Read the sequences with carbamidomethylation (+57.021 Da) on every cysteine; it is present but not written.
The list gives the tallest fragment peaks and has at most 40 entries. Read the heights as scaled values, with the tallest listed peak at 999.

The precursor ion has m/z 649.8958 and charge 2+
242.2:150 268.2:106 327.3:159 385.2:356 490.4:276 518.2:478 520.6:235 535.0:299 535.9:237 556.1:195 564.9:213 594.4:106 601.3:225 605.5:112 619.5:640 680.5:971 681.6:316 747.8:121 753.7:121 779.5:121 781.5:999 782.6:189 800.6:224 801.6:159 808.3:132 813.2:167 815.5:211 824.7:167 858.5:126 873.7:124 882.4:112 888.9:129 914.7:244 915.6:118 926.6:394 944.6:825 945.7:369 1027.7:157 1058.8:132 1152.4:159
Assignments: y3 (385.2); y6 (680.5); y7 (781.5); y8 (944.6); y10²⁺ (564.9); b3 (242.2); b5 (518.2); b6 (619.5); b8 (815.5); b9 (914.7); b10 (1027.7); y10-H2O²⁺ (556.1); a4 (327.3); a5 (490.4); y6+i (681.6); y7+i (782.6); b9+i (915.6); y8+i (945.7)
Putative peptide: GLALYTPVVLPR
Confidence: confident, 99%
Mods: none
Chemical formula: C62H103N15O15
Theoretical neutral mass: 1297.7758 Da
Mass error: +1.0 ppm
Matched intensity: 65%
Cleavages seen: 8 of 11
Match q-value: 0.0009
Protein: Angiotensinogen (AGT, P01019)
Residues: 217-228
Protein's organism: Homo sapiens
Neutral mass: 1297.777 Da
Cleavage: one end was not made by the enzyme

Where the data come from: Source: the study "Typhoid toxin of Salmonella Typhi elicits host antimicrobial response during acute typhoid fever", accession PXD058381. Source species: Homo sapiens. Recorded for this sample: material: blood plasma, immunodepleted of 14 abundant proteins. The peptides come from proteins digested with trypsin. Peptides were fragmented with CID and the spectra were recorded on LTQ Orbitrap Elite. Low-resolution MS/MS; allow 0.5 m/z on fragment masses.